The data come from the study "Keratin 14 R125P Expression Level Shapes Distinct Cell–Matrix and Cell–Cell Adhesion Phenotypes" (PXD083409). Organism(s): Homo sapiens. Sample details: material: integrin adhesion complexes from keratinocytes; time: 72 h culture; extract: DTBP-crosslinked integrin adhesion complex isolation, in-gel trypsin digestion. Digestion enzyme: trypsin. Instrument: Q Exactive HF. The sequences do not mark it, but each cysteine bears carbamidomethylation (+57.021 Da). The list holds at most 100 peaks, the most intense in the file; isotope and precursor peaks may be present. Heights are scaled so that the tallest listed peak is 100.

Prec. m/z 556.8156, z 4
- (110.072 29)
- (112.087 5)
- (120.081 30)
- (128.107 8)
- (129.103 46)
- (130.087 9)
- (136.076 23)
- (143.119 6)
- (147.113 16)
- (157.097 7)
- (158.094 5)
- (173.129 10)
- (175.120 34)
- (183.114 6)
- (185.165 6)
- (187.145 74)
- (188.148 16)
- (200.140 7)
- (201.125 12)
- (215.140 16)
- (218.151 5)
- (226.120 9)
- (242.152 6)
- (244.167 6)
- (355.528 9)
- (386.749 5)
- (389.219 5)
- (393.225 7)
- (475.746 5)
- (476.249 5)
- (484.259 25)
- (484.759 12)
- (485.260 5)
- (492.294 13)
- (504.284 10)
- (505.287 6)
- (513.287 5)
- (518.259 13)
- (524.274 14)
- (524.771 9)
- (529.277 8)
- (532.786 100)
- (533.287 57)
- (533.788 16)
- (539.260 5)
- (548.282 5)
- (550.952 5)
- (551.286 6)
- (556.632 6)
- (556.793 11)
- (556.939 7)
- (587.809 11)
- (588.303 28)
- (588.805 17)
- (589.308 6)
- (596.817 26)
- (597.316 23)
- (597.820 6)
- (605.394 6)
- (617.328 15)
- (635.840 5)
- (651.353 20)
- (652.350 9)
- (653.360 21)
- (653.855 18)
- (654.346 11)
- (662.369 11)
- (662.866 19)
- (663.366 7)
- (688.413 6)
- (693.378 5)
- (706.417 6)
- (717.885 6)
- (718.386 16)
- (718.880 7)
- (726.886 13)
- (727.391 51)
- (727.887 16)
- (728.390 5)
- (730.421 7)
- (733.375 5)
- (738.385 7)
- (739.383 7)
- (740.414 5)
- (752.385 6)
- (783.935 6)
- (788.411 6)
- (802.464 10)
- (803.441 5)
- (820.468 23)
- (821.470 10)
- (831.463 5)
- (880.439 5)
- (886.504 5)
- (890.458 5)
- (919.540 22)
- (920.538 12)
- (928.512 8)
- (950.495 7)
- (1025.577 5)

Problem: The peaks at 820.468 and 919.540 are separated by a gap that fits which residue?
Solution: Subtraction gives 99.072, which matches the residue mass of valine (V) (99.068).

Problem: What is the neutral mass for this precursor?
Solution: 2223.233 Da, calculated as (m/z − 1.00728) × 4.

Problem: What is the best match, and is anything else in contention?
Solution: GVVHVITNVLQPPANRPQER (prob. 0.99)

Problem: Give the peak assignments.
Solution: 110.072 -> immonium H, 112.087 -> immonium R-NH3, 129.103 -> a2, 157.097 -> b2, 158.094 -> y1-NH3, 175.120 -> y1, 187.145 -> int. IT-CO, 188.148 -> int. IT-CO isotope, 215.140 -> int. IT, 226.120 -> int. QP, 242.152 -> int. LQ, 355.528 -> y9+++, 393.225 -> b4, 475.746 -> y8-NH3++, 476.249 -> y8-NH3++ isotope, 484.259 -> y8++, 484.759 -> y8++ isotope, 485.260 -> y8++ 2nd isotope, 492.294 -> b5, 524.274 -> y9-NH3++, 524.771 -> y9-NH3++ isotope, 529.277 -> y4, 532.786 -> y9++, 533.287 -> y9++ isotope, 533.788 -> y9++ 2nd isotope, 587.809 -> y10-H2O++, 588.303 -> y10-NH3++, 588.805 -> y10-NH3++ isotope, 589.308 -> y10-NH3++ 2nd isotope, 596.817 -> y10++, 597.316 -> y10++ isotope, 597.820 -> y10++ 2nd isotope, 653.360 -> y11++, 688.413 -> b7-H2O, 706.417 -> b7, 802.464 -> b8-H2O, 803.441 -> b8-NH3, 820.468 -> b8, 821.470 -> b8 isotope, 919.540 -> b9, 920.538 -> b9 isotope, 950.495 -> y8-NH3, 1025.577 -> b19++

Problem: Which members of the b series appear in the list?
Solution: b2, b4, b5, b7, b8, b9 and b19.

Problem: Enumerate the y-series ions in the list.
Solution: y1, y4, y8, y9, y10 and y11.